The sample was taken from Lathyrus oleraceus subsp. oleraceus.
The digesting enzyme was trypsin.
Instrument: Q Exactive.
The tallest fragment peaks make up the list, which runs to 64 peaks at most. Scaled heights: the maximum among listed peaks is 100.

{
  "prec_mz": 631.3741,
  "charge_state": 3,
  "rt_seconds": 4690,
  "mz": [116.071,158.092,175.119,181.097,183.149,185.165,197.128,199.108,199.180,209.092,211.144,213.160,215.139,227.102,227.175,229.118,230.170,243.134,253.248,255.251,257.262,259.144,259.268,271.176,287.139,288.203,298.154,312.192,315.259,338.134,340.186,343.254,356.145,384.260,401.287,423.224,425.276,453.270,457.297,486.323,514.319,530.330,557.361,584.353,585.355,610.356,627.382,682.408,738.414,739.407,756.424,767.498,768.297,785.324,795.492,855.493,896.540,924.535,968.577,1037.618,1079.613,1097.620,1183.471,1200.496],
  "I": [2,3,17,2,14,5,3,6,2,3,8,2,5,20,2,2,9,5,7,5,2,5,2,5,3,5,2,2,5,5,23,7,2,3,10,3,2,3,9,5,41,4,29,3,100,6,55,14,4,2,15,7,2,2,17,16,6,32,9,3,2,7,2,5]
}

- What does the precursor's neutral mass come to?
  1891.100 Da, where the mass equals 3 times (m/z − 1.00728).

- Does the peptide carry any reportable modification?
  Yes (a TMT 6/10/11-plex tag on the N-terminus).

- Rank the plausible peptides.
  [+229.1629]-INGAPIELVEPEILR
ID confidence: firm
Close rivals: none

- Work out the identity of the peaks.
  158.092 [y1-NH3], 175.119 [y1], 183.149 [int(PI-CO)], 185.165 [int(LV-CO)], 199.108 [int(EP-CO)], 199.180 [int(IL-CO)], 209.092 [int(EP-H2O)], 211.144 [int(PI)], 213.160 [int(LV)], 215.139 [int(IE-CO)], 227.102 [int(EP)], 227.175 [int(IL)], 229.118 [int(VE)], 230.170 [intact tag], 243.134 [int(IE)], 271.176 [y2-NH3], 288.203 [y2], 315.259 [a1], 338.134 [int(EPE-H2O)], 340.186 [int(PIE)], 343.254 [b1], 356.145 [int(EPE)], 384.260 [y3-NH3], 401.287 [y3], 453.270 [int(PIEL)], 457.297 [b2], 486.323 [a3], 514.319 [b3], 530.330 [y4], 557.361 [a4], 585.355 [b4], 610.356 [y5-NH3], 627.382 [y5], 682.408 [b5], 738.414 [y6-H2O], 756.424 [y6], 767.498 [a6], 795.492 [b6], 855.493 [y7], 896.540 [a7], 924.535 [b7], 968.577 [y8], 1037.618 [b8], 1079.613 [y9-H2O], 1097.620 [y9]